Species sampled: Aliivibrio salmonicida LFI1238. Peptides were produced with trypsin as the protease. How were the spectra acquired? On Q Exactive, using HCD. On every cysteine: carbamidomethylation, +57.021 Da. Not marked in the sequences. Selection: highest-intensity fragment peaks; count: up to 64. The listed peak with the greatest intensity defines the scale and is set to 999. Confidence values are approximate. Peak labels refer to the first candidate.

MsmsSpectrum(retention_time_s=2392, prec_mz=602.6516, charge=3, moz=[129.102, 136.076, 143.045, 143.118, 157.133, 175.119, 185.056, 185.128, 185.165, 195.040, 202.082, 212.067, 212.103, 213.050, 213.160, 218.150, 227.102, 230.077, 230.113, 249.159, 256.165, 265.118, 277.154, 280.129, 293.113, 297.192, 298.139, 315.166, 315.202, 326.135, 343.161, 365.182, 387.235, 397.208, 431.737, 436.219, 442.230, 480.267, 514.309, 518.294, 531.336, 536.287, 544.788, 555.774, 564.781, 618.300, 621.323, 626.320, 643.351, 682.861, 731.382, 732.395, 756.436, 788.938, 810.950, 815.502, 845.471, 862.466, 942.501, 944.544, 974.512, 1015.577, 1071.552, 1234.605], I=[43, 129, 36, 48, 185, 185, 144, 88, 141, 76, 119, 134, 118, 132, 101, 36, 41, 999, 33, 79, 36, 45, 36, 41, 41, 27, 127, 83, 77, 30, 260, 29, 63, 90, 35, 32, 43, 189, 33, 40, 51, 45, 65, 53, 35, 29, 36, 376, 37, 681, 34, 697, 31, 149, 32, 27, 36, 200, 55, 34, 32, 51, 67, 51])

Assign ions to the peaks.
175.12 [y1 +R], 531.34 [y4 +SLR], 387.24 [y6++ +LE], 480.27 [y8++ +GE], 544.79 [y9++ +E], 626.32 [y10++ +Y], 682.86 [y11++ +I], 732.40 [y12++ +V], 788.94 [y13++ +I], 230.08 [b2 +DN], 343.16 [b3 +I], 442.23 [b4 +V], 514.31 [y4-NH3], 643.35 [y5-NH3], 756.44 [y6-NH3], 942.50 [y8-NH3], 1071.55 [y9-NH3], 1234.61 [y10-NH3], 212.07 [b2-H2O], 213.05 [b2-NH3], 326.14 [b3-NH3], 202.08 [a2], 315.17 [a3], 185.17 [int IV-CO], 213.16 [int IV], 249.16 [int IY-CO], 265.12 [int YE-CO], 277.15 [int IY], 293.11 [int YE], 136.08 [immonium Y]

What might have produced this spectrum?
DNIVIYEGELESLRR
Match probability: 0.99